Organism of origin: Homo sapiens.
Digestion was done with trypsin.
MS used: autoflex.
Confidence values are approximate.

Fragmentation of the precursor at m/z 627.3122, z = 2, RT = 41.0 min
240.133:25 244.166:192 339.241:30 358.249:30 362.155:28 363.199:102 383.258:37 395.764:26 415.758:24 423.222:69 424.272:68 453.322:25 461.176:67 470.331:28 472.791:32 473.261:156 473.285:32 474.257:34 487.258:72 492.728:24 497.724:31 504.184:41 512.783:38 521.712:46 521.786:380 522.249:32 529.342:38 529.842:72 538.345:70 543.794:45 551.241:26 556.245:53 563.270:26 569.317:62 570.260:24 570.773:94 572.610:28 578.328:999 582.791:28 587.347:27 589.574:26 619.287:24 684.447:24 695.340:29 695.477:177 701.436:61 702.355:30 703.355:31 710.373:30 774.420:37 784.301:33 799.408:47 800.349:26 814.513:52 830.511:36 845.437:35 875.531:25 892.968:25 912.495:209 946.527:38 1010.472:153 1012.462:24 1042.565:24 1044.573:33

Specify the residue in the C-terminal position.
Lysine (K).

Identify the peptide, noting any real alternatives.
IPS[+79.9663]T[+79.9663]PKLIPK
Conf.: almost certain
Also possible: none

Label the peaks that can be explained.
precursor-98^2 578.328; y9-98^2 521.786; b8-98 912.495; y2 244.166; y6 695.477; y8-98^2 473.261; b8 1010.472; y9^2 570.773; b4-98 461.176; b7-98 799.408; b6 784.301; y8^2 522.249; y3-18 339.241; y4 470.331; y9-98 1042.565

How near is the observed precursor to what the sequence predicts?
With a calculated m/z of 627.3189, the error comes to -10.8 ppm.

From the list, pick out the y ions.
y2, y4, y6, y8 and y9.

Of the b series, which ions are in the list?
b6 and b8.